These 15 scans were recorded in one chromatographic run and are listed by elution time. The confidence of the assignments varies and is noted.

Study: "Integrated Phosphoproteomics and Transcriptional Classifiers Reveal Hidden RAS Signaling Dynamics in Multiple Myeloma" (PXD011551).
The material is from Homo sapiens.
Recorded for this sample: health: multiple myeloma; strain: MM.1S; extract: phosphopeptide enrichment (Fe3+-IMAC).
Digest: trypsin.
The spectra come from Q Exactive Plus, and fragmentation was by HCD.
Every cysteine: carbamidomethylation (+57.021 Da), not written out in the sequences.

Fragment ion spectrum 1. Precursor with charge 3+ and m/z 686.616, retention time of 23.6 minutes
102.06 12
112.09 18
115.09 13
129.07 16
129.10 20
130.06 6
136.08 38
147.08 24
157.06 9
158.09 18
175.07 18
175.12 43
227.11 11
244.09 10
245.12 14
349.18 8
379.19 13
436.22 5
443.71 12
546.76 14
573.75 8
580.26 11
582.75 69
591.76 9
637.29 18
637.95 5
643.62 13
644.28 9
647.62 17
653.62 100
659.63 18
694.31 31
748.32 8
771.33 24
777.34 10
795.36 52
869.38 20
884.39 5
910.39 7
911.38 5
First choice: SSSRGGS[+79.9663]REYDTGGGSSSSR as its M+1 isotope
Estimated probability: 75%
Alternatives: SSS[+79.9663]RGGSREYDTGGGSSSSR as its M+1 isotope (confidence 15%)
The fragments leave the site open.
From protein: RNA-binding protein 15 (RBM15, Q96T37)
Interpreted peaks, assuming the first:
102.06 12 Imm-E
112.09 18 Imm-R-NH3
115.09 13 ?
129.07 16 ?
129.10 20 ?
130.06 6 ?
136.08 38 Imm-Y
147.08 24 a2
157.06 9 b2-H2O
158.09 18 y1-NH3
175.07 18 b2
175.12 43 y1
227.11 11 ?
244.09 10 b3-H2O
245.12 14 y2-NH3
349.18 8 y3
379.19 13 b8-H3PO4++
436.22 5 y4
443.71 12 b9-H3PO4++
546.76 14 ?
573.75 8 ?
580.26 11 y6
582.75 69 b11-H3PO4++
591.76 9 ?
637.29 18 y7
637.95 5 ?
643.62 13 ?
644.28 9 ?
647.62 17 ?
653.62 100 prec-H3PO4+++
659.63 18 ?
694.31 31 y8
748.32 8 ?
771.33 24 y16-H3PO4++
777.34 10 y9-H2O
795.36 52 y9
869.38 20 ?
884.39 5 ?
910.39 7 y10
911.38 5 ?

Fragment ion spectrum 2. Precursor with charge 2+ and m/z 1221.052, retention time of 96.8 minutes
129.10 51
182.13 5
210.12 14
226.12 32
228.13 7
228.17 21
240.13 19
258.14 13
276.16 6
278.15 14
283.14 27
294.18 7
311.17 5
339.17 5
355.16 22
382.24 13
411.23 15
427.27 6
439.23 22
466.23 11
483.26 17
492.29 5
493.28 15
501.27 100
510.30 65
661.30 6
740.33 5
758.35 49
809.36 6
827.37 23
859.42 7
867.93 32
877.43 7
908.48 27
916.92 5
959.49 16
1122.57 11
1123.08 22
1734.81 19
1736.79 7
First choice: VKAQT[+79.9663]PPGPSLSGSKS[+79.9663]PCPQEK as its M+1 isotope
Estimated probability: 80%
Alternatives: other (confidence 20%)
Interpreted peaks:
129.10 51 y1-H2O
182.13 5 ?
210.12 14 ?
226.12 32 int PQ
228.13 7 ?
228.17 21 b2
240.13 19 ?
258.14 13 y2-H2O
276.16 6 y2
278.15 14 ?
283.14 27 ?
294.18 7 ?
311.17 5 ?
339.17 5 int PGPS
355.16 22 int PQE
382.24 13 ?
411.23 15 ?
427.27 6 b4
439.23 22 ?
466.23 11 ?
483.26 17 y4-H2O
492.29 5 ?
493.28 15 ?
501.27 100 y4
510.30 65 b5-H3PO4
661.30 6 y5
740.33 5 y6-H2O
758.35 49 y6
809.36 6 ?
827.37 23 y7-H3PO4
859.42 7 ?
867.93 32 y17-H3PO4++
877.43 7 ?
908.48 27 ?
916.92 5 y17++
959.49 16 ?
1122.57 11 ?
1123.08 22 ?
1734.81 19 ?
1736.79 7 ?

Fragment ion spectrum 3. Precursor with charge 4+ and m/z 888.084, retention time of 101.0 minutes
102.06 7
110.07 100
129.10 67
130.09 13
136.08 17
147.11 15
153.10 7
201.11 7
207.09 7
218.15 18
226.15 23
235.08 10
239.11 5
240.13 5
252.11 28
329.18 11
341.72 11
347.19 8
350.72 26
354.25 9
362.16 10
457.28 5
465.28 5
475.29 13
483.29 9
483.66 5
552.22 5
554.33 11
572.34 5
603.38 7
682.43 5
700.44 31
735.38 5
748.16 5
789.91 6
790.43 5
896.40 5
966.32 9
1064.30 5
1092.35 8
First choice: HNQGDS[+79.9663]DDDVEETHPMDGNDS[+79.9663]DYDPKKEAK as its M+1 isotope
Estimated probability: 80%
Alternatives: HNQGDS[+79.9663]DDDVEET[+79.9663]HPMDGNDSDYDPKKEAK as its M+1 isotope (confidence 5%); other (confidence 15%)
The fragments leave the site open.
From protein: REST corepressor 3 (RCOR3, Q9P2K3)
Interpreted peaks, assuming the first:
102.06 7 Imm-E
110.07 100 Imm-H
129.10 67 y1-H2O
130.09 13 y1-NH3
136.08 17 Imm-Y
147.11 15 y1
153.10 7 ?
201.11 7 ?
207.09 7 ?
218.15 18 y2
226.15 23 int PK
235.08 10 b2-NH3
239.11 5 int TH
240.13 5 ?
252.11 28 b2
329.18 11 y3-H2O
341.72 11 y6-H2O++
347.19 8 y3
350.72 26 y6++
354.25 9 int PKK
362.16 10 b3-H2O
457.28 5 y4-H2O
465.28 5 ?
475.29 13 y4
483.29 9 int PKKE
483.66 5 b9-H3PO4++
552.22 5 b5
554.33 11 int PKKEA
572.34 5 ?
603.38 7 y5
682.43 5 y6-H2O
700.44 31 y6
735.38 5 ?
748.16 5 ?
789.91 6 ?
790.43 5 ?
896.40 5 y16-H3PO4++
966.32 9 b9-H3PO4
1064.30 5 b9
1092.35 8 ?

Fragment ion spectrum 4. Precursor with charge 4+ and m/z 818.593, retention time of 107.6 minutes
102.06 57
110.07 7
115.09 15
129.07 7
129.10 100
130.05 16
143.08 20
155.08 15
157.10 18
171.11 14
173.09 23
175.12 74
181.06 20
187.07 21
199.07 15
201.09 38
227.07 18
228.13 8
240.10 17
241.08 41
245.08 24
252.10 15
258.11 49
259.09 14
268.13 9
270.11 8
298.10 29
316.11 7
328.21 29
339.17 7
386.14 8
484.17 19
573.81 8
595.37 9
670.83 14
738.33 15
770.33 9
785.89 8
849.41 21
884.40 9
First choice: EDAEGVAAEEEQEGDS[+79.9663]GEQETGATDARPRR as its M+2 isotope
Estimated probability: 40%
Alternatives: EDAEGVAAEEEQEGDSGEQET[+79.9663]GATDARPRR as its M+2 isotope (confidence 10%); EDAEGVAAEEEQEGDSGEQETGAT[+79.9663]DARPRR as its M+2 isotope (confidence 5%); other (confidence 45%)
The fragments leave the site open.
Interpreted peaks, assuming the first:
102.06 57 a1
110.07 7 ?
115.09 15 ?
129.07 7 ?
129.10 100 ?
130.05 16 ?
143.08 20 ?
155.08 15 ?
157.10 18 ?
171.11 14 ?
173.09 23 ?
175.12 74 y1
181.06 20 ?
187.07 21 ?
199.07 15 ?
201.09 38 ?
227.07 18 b2-H2O
228.13 8 int GVA
240.10 17 int AEG-H2O
241.08 41 ?
245.08 24 b2
252.10 15 ?
258.11 49 int AEG
259.09 14 ?
268.13 9 ?
270.11 8 ?
298.10 29 b3-H2O
316.11 7 b3
328.21 29 y5++
339.17 7 ?
386.14 8 ?
484.17 19 b5-H2O
573.81 8 ?
595.37 9 ?
670.83 14 y12-NH3++
738.33 15 ?
770.33 9 ?
785.89 8 ?
849.41 21 ?
884.40 9 ?

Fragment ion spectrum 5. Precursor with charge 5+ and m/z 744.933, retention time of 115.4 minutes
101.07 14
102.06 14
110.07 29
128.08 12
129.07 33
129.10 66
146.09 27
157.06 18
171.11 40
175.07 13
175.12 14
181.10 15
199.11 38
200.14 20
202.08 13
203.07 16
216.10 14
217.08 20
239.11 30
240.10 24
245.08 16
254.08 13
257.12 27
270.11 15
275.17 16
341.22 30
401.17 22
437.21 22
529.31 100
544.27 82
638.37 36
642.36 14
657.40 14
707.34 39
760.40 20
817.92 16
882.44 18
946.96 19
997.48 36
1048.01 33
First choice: QQPT[+79.9663]PTSDSSSDSNLTTEEDEDRPEVHKPISGR as its M+1 isotope
Estimated probability: 40%
Alternatives: QQPTPTS[+79.9663]DSSSDSNLTTEEDEDRPEVHKPISGR as its M+1 isotope (confidence 10%); QQPTPTSDS[+79.9663]SSDSNLTTEEDEDRPEVHKPISGR as its M+1 isotope (confidence 10%); QQPTPTSDSS[+79.9663]SDSNLTTEEDEDRPEVHKPISGR as its M+1 isotope (confidence 10%); other (confidence 30%)
The fragments leave the site open.
Interpreted peaks, assuming the first:
101.07 14 a1
102.06 14 Imm-E
110.07 29 Imm-H
128.08 12 ?
129.07 33 ?
129.10 66 ?
146.09 27 ?
157.06 18 int SS-H2O
171.11 40 int PT-CO
175.07 13 int SS
175.12 14 y1
181.10 15 int PT-H2O
199.11 38 int PT
200.14 20 ?
202.08 13 int SN
203.07 16 int SD
216.10 14 ?
217.08 20 int ED-CO
239.11 30 b2-H2O
240.10 24 b2-NH3
245.08 16 int ED
254.08 13 ?
257.12 27 b2
270.11 15 ?
275.17 16 ?
341.22 30 ?
401.17 22 int PTSD
437.21 22 b4-H3PO4
529.31 100 y5
544.27 82 ?
638.37 36 y11++
642.36 14 ?
657.40 14 y6
707.34 39 ?
760.40 20 y13++
817.92 16 y14++
882.44 18 y15++
946.96 19 y16++
997.48 36 y17++
1048.01 33 y18++

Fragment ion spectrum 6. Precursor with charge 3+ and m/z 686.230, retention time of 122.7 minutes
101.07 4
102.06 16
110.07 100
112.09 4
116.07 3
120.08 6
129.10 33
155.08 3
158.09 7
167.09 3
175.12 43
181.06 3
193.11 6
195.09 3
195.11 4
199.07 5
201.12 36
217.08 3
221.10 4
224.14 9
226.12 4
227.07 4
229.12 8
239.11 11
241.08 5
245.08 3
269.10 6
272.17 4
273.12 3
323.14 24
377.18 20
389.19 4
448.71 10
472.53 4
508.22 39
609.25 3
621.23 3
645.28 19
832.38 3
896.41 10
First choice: DLTHS[+79.9663]DS[+79.9663]ES[+79.9663]SLHMSDR
Estimated probability: 10%
Alternatives: DLT[+79.9663]HS[+79.9663]DSES[+79.9663]SLHMSDR (confidence 10%); DLTHS[+79.9663]DSES[+79.9663]S[+79.9663]LHMSDR (confidence 10%); DLTHS[+79.9663]DS[+79.9663]ESS[+79.9663]LHMSDR (confidence 10%); other (confidence 60%)
The fragments leave the site open.
Interpreted peaks, assuming the first:
101.07 4 ?
102.06 16 Imm-E
110.07 100 Imm-H
112.09 4 Imm-R-NH3
116.07 3 ?
120.08 6 ?
129.10 33 ?
155.08 3 ?
158.09 7 y1-NH3
167.09 3 ?
175.12 43 y1
181.06 3 ?
193.11 6 ?
195.09 3 ?
195.11 4 ?
199.07 5 ?
201.12 36 a2
217.08 3 ?
221.10 4 int TH-H2O
224.14 9 ?
226.12 4 ?
227.07 4 ?
229.12 8 b2
239.11 11 int TH
241.08 5 ?
245.08 3 ?
269.10 6 int HM
272.17 4 ?
273.12 3 y2-NH3
323.14 24 y5++
377.18 20 y3
389.19 4 ?
448.71 10 ?
472.53 4 ?
508.22 39 y4
609.25 3 ?
621.23 3 ?
645.28 19 y5
832.38 3 ?
896.41 10 ?

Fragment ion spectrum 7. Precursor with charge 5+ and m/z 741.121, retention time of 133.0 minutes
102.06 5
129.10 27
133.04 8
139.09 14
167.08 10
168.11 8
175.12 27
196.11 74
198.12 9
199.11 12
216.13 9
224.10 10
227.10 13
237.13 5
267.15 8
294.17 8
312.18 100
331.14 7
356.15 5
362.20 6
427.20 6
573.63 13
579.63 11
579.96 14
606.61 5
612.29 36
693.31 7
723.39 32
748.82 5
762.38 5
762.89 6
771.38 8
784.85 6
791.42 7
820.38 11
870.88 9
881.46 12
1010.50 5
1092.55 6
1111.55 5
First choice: KSS[+79.9663]FNVSDVARPEAAGS[+79.9663]PPEEGGCTEGTPAKDHR as its M+1 isotope
Estimated probability: 40%
Alternatives: KSSFNVS[+79.9663]DVARPEAAGS[+79.9663]PPEEGGCTEGTPAKDHR as its M+1 isotope (confidence 40%); KS[+79.9663]SFNVSDVARPEAAGS[+79.9663]PPEEGGCTEGTPAKDHR as its M+1 isotope (confidence 5%)
The fragments leave the site open.
From protein: Rho GTPase-activating protein 45 (ARHGAP45, Q92619)
Interpreted peaks, assuming the first:
102.06 5 Imm-E
129.10 27 ?
133.04 8 Imm-C(cam)
139.09 14 ?
167.08 10 ?
168.11 8 ?
175.12 27 y1
196.11 74 ?
198.12 9 b2-H2O
199.11 12 b2-NH3
216.13 9 b2
224.10 10 ?
227.10 13 int PE
237.13 5 ?
267.15 8 ?
294.17 8 y2-H2O
312.18 100 y2
331.14 7 ?
356.15 5 int PEE
362.20 6 y6++
427.20 6 y3
573.63 13 ?
579.63 11 ?
579.96 14 ?
606.61 5 ?
612.29 36 ?
693.31 7 y13++
723.39 32 y6
748.82 5 ?
762.38 5 ?
762.89 6 ?
771.38 8 b15-H3PO4++
784.85 6 b14++
791.42 7 ?
820.38 11 b15++
870.88 9 y16++
881.46 12 y8
1010.50 5 y9
1092.55 6 ?
1111.55 5 y10

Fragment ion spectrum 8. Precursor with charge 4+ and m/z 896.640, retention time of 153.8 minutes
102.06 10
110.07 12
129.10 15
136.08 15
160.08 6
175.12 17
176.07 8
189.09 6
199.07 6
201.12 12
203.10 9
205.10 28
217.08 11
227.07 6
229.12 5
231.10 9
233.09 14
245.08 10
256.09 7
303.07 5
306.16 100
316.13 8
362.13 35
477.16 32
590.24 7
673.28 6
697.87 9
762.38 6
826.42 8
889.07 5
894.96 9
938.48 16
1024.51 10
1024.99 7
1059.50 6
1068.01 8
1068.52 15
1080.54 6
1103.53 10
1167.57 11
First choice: S[+79.9663]YEDLTESEDGAASGDSHKEGTRGPPPLPTDMR as its M+1 isotope
Estimated probability: 98%
Modifications: phosphorylation on S1
Calculated mass: 3581.5254 Da
Matched intensity: 81%
Backbone bonds with an ion: 13 of 32
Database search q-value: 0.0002
From protein: Vacuolar fusion protein MON1 homolog A (MON1A, Q86VX9)
Interpreted peaks:
102.06 10 Imm-E
110.07 12 Imm-H
129.10 15 ?
136.08 15 Imm-Y
160.08 6 ?
175.12 17 y1
176.07 8 ?
189.09 6 int ES-CO
199.07 6 int ES-H2O
201.12 12 int DL-CO
203.10 9 int TE-CO
205.10 28 ?
217.08 11 int ES
227.07 6 int ED-H2O
229.12 5 int DL
231.10 9 int TE
233.09 14 b2-H3PO4
245.08 10 int ED
256.09 7 ?
303.07 5 a2
306.16 100 y2
316.13 8 ?
362.13 35 b3-H3PO4
477.16 32 b4-H3PO4
590.24 7 b5-H3PO4
673.28 6 ?
697.87 9 y13++
762.38 6 y14++
826.42 8 y15++
889.07 5 y26+++
894.96 9 y16++
938.48 16 y17++
1024.51 10 y19++
1024.99 7 ?
1059.50 6 y20-NH3++
1068.01 8 y20++
1068.52 15 ?
1080.54 6 y10
1103.53 10 y21++
1167.57 11 y23++

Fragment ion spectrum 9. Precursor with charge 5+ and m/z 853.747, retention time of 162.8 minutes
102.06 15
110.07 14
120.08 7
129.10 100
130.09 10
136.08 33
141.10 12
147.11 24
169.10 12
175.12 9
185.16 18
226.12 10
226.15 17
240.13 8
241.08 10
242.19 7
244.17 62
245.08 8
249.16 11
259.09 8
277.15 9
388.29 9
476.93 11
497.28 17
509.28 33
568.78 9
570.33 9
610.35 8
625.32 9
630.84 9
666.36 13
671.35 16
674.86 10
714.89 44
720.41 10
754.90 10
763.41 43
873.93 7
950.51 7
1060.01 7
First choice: YLEEDNS[+79.9663]DES[+79.9663]DAEGEHGDGAEEEAPPAGPRPGPEPAGLGR as its M+1 isotope
Estimated probability: 55%
Alternatives: other (confidence 45%)
Interpreted peaks:
102.06 15 Imm-E
110.07 14 Imm-H
120.08 7 ?
129.10 100 ?
130.09 10 ?
136.08 33 Imm-Y
141.10 12 ?
147.11 24 ?
169.10 12 ?
175.12 9 y1
185.16 18 ?
226.12 10 int PAG
226.15 17 ?
240.13 8 ?
241.08 10 ?
242.19 7 ?
244.17 62 ?
245.08 8 ?
249.16 11 a2
259.09 8 ?
277.15 9 b2
388.29 9 ?
476.93 11 y15+++
497.28 17 ?
509.28 33 y16+++
568.78 9 ?
570.33 9 y6
610.35 8 ?
625.32 9 ?
630.84 9 y13++
666.36 13 y14++
671.35 16 ?
674.86 10 ?
714.89 44 y15++
720.41 10 ?
754.90 10 y16-NH3++
763.41 43 y16++
873.93 7 ?
950.51 7 y10
1060.01 7 ?

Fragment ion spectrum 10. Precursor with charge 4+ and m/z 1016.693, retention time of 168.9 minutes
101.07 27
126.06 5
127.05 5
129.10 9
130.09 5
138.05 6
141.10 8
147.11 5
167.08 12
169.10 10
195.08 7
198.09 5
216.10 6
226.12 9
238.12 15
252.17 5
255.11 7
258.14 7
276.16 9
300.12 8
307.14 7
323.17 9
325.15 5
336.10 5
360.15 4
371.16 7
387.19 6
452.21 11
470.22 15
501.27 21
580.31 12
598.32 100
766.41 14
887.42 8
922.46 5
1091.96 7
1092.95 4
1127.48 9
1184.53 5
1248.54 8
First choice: GSQSSDSSSSLSSHRYETPSDAIEVIS[+79.9663]PASS[+79.9663]PAPPQEK as its M+1 isotope
Estimated probability: 70%
Alternatives: GSQSSDSSSSLSSHRYETPSDAIEVIS[+79.9663]PAS[+79.9663]SPAPPQEK as its M+1 isotope (confidence 15%); other (confidence 15%)
The fragments leave the site open.
From protein: Nuclear receptor corepressor 1 (NCOR1, O75376)
Interpreted peaks, assuming the first:
101.07 27 Imm-Q
126.06 5 ?
127.05 5 b2-H2O
129.10 9 y1-H2O
130.09 5 y1-NH3
138.05 6 ?
141.10 8 int PA-CO
147.11 5 y1
167.08 12 ?
169.10 10 int PA
195.08 7 ?
198.09 5 int SQ-H2O
216.10 6 int SQ
226.12 9 int PQ
238.12 15 ?
252.17 5 ?
255.11 7 b3-H2O
258.14 7 y2-H2O
276.16 9 y2
300.12 8 int PSD
307.14 7 ?
323.17 9 int PPQ
325.15 5 ?
336.10 5 int S[+79.9663]PA
360.15 4 b4
371.16 7 int PSDA
387.19 6 y3-NH3
452.21 11 int PPQE
470.22 15 ?
501.27 21 y4
580.31 12 y5-H2O
598.32 100 y5
766.41 14 y7
887.42 8 ?
922.46 5 y9-H3PO4
1091.96 7 b21++
1092.95 4 ?
1127.48 9 b22++
1184.53 5 ?
1248.54 8 b24++

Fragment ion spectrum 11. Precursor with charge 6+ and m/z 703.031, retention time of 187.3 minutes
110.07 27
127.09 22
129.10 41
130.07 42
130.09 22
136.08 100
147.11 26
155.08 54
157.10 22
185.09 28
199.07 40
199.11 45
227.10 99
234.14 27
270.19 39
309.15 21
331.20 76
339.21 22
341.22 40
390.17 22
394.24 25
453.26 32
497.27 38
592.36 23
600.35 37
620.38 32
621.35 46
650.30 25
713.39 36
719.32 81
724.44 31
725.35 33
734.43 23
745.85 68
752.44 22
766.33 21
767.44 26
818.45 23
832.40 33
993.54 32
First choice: RLS[+79.9663]NVSLPGPGLSVPRPLQPEYVALPSEESHVHQEPSK as its M+2 isotope
Estimated probability: 90%
Modifications: phosphorylation on S3
Calculated mass: 4210.1212 Da
Matched intensity: 67%
Backbone bonds with an ion: 7 of 37
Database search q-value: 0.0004
From protein: Serine/threonine-protein kinase D3 (PRKD3, O94806)
Interpreted peaks:
110.07 27 Imm-H
127.09 22 b2-NH3++
129.10 41 y1-H2O
130.07 42 ?
130.09 22 y1-NH3
136.08 100 Imm-Y
147.11 26 y1
155.08 54 int PG
157.10 22 y3-H2O++
185.09 28 int PS
199.07 40 ?
199.11 45 int PE-CO
227.10 99 int PE
234.14 27 y2
270.19 39 b2
309.15 21 int PGPG
331.20 76 y3
339.21 22 b3-H3PO4
341.22 40 ?
390.17 22 int PEY
394.24 25 ?
453.26 32 b4-H3PO4
497.27 38 ?
592.36 23 int PRPLQ
600.35 37 ?
620.38 32 ?
621.35 46 ?
650.30 25 b5
713.39 36 ?
719.32 81 b6-H2O
724.44 31 ?
725.35 33 y6
734.43 23 ?
745.85 68 y13++
752.44 22 b7-H3PO4
766.33 21 ?
767.44 26 ?
818.45 23 ?
832.40 33 b7-H2O
993.54 32 ?

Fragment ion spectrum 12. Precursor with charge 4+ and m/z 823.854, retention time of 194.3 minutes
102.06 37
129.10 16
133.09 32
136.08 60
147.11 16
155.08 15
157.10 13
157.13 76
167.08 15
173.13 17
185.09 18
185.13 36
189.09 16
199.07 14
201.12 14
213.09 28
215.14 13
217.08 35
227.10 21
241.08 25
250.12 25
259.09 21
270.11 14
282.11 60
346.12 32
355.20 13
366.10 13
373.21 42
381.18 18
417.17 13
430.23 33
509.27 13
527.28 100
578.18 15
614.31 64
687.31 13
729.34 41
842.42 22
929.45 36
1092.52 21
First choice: ALSEEMADTLEEGSASPTS[+79.9663]PDYSLDSPGPEK as its M+2 isotope
Estimated probability: 70%
Alternatives: ALSEEMADTLEEGSAS[+79.9663]PTSPDYSLDSPGPEK as its M+2 isotope (confidence 10%); other (confidence 20%)
The fragments leave the site open.
Interpreted peaks, assuming the first:
102.06 37 Imm-E
129.10 16 y1-H2O
133.09 32 ?
136.08 60 Imm-Y
147.11 16 y1
155.08 15 int PG
157.10 13 int SP-CO
157.13 76 a2
167.08 15 int SP-H2O
173.13 17 int LS-CO
185.09 18 int SP
185.13 36 b2
189.09 16 int SE-CO
199.07 14 int SE-H2O
201.12 14 int LS
213.09 28 int PD
215.14 13 int TL
217.08 35 int SE
227.10 21 int PE
241.08 25 int EE-H2O
250.12 25 ?
259.09 21 int EE
270.11 14 ?
282.11 60 ?
346.12 32 int SEE
355.20 13 y3-H2O
366.10 13 int PTS[+79.9663]
373.21 42 y3
381.18 18 int PGPE
417.17 13 ?
430.23 33 y4
509.27 13 y5-H2O
527.28 100 y5
578.18 15 int PTS[+79.9663]PD
614.31 64 y6
687.31 13 y13-H3PO4++
729.34 41 y7
842.42 22 y8
929.45 36 y9
1092.52 21 y10

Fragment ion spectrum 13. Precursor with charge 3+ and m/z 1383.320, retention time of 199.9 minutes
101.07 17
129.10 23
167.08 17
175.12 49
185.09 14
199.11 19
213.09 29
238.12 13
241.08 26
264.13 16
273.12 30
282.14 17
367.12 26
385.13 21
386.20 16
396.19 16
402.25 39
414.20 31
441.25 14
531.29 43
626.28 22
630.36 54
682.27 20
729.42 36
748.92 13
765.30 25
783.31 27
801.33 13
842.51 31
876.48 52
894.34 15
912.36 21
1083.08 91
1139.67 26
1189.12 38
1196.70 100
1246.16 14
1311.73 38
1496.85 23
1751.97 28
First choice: EEGSLS[+79.9663]DTEADAVSGQLPDPTTNPSAGKDGPSLLVVEQVR as its M+2 isotope
Estimated probability: 30%
Alternatives: EEGSLSDTEADAVS[+79.9663]GQLPDPTTNPSAGKDGPSLLVVEQVR as its M+2 isotope (confidence 25%); EEGS[+79.9663]LSDTEADAVSGQLPDPTTNPSAGKDGPSLLVVEQVR as its M+2 isotope (confidence 25%); EEGSLSDT[+79.9663]EADAVSGQLPDPTTNPSAGKDGPSLLVVEQVR as its M+2 isotope (confidence 5%)
The fragments leave the site open.
From protein: Leucine-rich repeat-containing protein 47 (LRRC47, Q8N1G4)
Interpreted peaks, assuming the first:
101.07 17 Imm-Q
129.10 23 ?
167.08 17 int PS-H2O
175.12 49 y1
185.09 14 int PS
199.11 19 int PT
213.09 29 int PD
238.12 13 ?
241.08 26 b2-H2O
264.13 16 ?
273.12 30 int SGQ
282.14 17 ?
367.12 26 ?
385.13 21 b4-H2O
386.20 16 int SGQL
396.19 16 ?
402.25 39 y3
414.20 31 int PTTN
441.25 14 ?
531.29 43 y4
626.28 22 int PDPTTN
630.36 54 y5
682.27 20 ?
729.42 36 y6
748.92 13 y14++
765.30 25 ?
783.31 27 ?
801.33 13 b8-H3PO4
842.51 31 y7
876.48 52 y17++
894.34 15 ?
912.36 21 ?
1083.08 91 y21++
1139.67 26 y10
1189.12 38 y23++
1196.70 100 y11
1246.16 14 ?
1311.73 38 y12
1496.85 23 y14
1751.97 28 y17

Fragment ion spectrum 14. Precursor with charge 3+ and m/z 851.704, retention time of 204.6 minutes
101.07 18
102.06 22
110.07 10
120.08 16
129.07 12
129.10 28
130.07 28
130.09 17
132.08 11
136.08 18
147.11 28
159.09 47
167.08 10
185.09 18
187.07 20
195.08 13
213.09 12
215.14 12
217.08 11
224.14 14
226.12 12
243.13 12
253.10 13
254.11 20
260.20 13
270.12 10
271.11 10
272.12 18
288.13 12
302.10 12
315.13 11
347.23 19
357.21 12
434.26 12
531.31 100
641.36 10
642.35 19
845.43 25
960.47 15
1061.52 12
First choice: WTLDAS[+79.9663]QSS[+79.9663]LLETDGEQPSSLK as its M+1 isotope
Estimated probability: 35%
Alternatives: WTLDAS[+79.9663]QS[+79.9663]SLLETDGEQPSSLK as its M+1 isotope (confidence 25%); WTLDASQS[+79.9663]S[+79.9663]LLETDGEQPSSLK as its M+1 isotope (confidence 25%); other (confidence 15%)
The fragments leave the site open.
From protein: PH and SEC7 domain-containing protein 4 (PSD4, Q8NDX1)
Interpreted peaks, assuming the first:
101.07 18 Imm-Q
102.06 22 Imm-E
110.07 10 ?
120.08 16 ?
129.07 12 ?
129.10 28 y1-H2O
130.07 28 ?
130.09 17 y1-NH3
132.08 11 ?
136.08 18 ?
147.11 28 y1
159.09 47 Imm-W
167.08 10 int PS-H2O
185.09 18 int PS
187.07 20 int DA
195.08 13 ?
213.09 12 ?
215.14 12 int TL
217.08 11 int TD
224.14 14 ?
226.12 12 int QP
243.13 12 int LE
253.10 13 ?
254.11 20 int PSS-H2O
260.20 13 y2
270.12 10 b2-H2O
271.11 10 ?
272.12 18 int PSS
288.13 12 b2
302.10 12 int DGE
315.13 11 int GEQ
347.23 19 y3
357.21 12 ?
434.26 12 y4
531.31 100 y5
641.36 10 y6-H2O
642.35 19 y6-NH3
845.43 25 y8
960.47 15 y9
1061.52 12 y10

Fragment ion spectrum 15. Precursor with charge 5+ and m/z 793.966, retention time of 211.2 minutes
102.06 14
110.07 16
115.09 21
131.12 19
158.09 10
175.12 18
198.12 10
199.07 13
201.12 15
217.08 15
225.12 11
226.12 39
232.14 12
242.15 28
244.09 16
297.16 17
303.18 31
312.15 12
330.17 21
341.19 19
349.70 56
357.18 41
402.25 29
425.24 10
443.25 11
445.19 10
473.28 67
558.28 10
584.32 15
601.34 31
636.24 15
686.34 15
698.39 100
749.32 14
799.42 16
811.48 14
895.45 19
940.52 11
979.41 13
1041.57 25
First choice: LQDISELLATGAGLS[+79.9663]ES[+79.9663]EAEPDGDHNITELPQAVAGR as its M+2 isotope
Estimated probability: 40%
Alternatives: LQDISELLAT[+79.9663]GAGLSES[+79.9663]EAEPDGDHNITELPQAVAGR as its M+2 isotope (confidence 25%); LQDISELLAT[+79.9663]GAGLS[+79.9663]ESEAEPDGDHNITELPQAVAGR as its M+2 isotope (confidence 25%)
The fragments leave the site open.
From protein: Suppressor of SWI4 1 homolog (PPAN, Q9NQ55)
Interpreted peaks, assuming the first:
102.06 14 Imm-E
110.07 16 Imm-H
115.09 21 ?
131.12 19 ?
158.09 10 y1-NH3
175.12 18 y1
198.12 10 int PQ-CO
199.07 13 int SE-H2O
201.12 15 int IS
217.08 15 int SE
225.12 11 b2-NH3
226.12 39 int PQ
232.14 12 y2
242.15 28 b2
244.09 16 int QD
297.16 17 int PQA
303.18 31 y3
312.15 12 int ISE-H2O
330.17 21 int ISE
341.19 19 y7-NH3++
349.70 56 y7++
357.18 41 b3
402.25 29 y4
425.24 10 ?
443.25 11 int ISEL
445.19 10 int DISE
473.28 67 y5
558.28 10 ?
584.32 15 y6-NH3
601.34 31 y6
636.24 15 int PDGDHN
686.34 15 b6
698.39 100 y7
749.32 14 ?
799.42 16 b7
811.48 14 y8
895.45 19 y17++
940.52 11 y9
979.41 13 ?
1041.57 25 y10